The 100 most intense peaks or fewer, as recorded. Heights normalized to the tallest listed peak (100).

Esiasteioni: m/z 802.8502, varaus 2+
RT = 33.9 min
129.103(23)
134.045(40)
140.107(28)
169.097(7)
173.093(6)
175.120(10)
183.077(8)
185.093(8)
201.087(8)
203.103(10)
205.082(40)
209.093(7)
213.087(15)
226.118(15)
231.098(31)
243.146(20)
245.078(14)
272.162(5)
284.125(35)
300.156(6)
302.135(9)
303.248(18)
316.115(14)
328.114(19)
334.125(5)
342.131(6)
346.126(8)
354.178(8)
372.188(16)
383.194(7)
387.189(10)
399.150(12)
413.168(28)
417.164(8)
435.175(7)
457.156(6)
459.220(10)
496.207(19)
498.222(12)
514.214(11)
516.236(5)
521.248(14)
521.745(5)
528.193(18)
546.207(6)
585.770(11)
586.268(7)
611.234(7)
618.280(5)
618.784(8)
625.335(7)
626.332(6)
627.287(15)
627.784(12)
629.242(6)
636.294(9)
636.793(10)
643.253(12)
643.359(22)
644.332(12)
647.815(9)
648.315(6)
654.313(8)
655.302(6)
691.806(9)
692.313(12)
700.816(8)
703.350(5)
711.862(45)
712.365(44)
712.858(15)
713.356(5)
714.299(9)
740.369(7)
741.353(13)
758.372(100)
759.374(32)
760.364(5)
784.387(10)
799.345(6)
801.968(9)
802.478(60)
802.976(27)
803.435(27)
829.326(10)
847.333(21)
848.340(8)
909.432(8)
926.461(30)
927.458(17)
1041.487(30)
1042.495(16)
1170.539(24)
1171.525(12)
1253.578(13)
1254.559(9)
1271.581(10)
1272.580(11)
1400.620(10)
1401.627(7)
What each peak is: 134.045 -> y1; 169.097 -> PA internal; 173.093 -> EA-CO internal; 183.077 -> EA-H2O internal; 185.093 -> DP-CO internal; 201.087 -> EA internal; 203.103 -> ET-CO internal; 205.082 -> y2; 213.087 -> DP internal; 226.118 -> b2-NH3; 231.098 -> ET internal; 243.146 -> b2; 245.078 -> DE internal; 272.162 -> SK[Propionyl] internal; 284.125 -> DPA internal; 300.156 -> K[Propionyl]D internal; 302.135 -> TEA internal; 316.115 -> y3-H2O; 328.114 -> DET-H2O internal; 334.125 -> y3; 346.126 -> DET internal; 354.178 -> b3-H2O; 372.188 -> b3; 387.189 -> SK[Propionyl]D internal; 399.150 -> DPAD internal; 413.168 -> PADE internal; 417.164 -> y4-H2O; 435.175 -> y4; 459.220 -> b4; 514.214 -> PADET internal; 516.236 -> ESK[Propionyl]D internal; 521.248 -> b9++; 521.745 -> b9++ iso1; 546.207 -> y5-H2O; 585.770 -> b10++; 586.268 -> b10++ iso1; 625.335 -> b5-H2O; 627.287 -> b11-H2O++; 627.784 -> b11-H2O++ iso1; 636.294 -> b11++; 636.793 -> b11++ iso1; 691.806 -> b12-H2O++; 692.313 -> b12-H2O++ iso1; 700.816 -> b12++; 758.372 -> b6; 759.374 -> b6 iso1; 829.326 -> y8-H2O; 847.333 -> y8; 848.340 -> y8 iso1; 909.432 -> b8-NH3; 926.461 -> b8; 927.458 -> b8 iso1; 1041.487 -> b9; 1042.495 -> b9 iso1; 1170.539 -> b10; 1253.578 -> b11-H2O; 1254.559 -> b11-NH3; 1271.581 -> b11; 1272.580 -> b11 iso1; 1400.620 -> b12; 1401.627 -> b12 iso1
Top candidate: NKESK[Propionyl]DPADETEAD (strong, 90%)
Molecular formula: C64H101N17O31
Precursor error: +0.6 ppm
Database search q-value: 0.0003
Source protein: Stathmin (STMN1, P16949)
Residues: 136-149

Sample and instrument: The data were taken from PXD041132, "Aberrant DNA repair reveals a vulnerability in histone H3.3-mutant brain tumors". Organism(s): Homo sapiens. Conditions of this sample: strain: U2OS; material: cells (histone gel bands from total extract). The digesting enzyme was trypsin. Instrument: Q Exactive HF, HCD.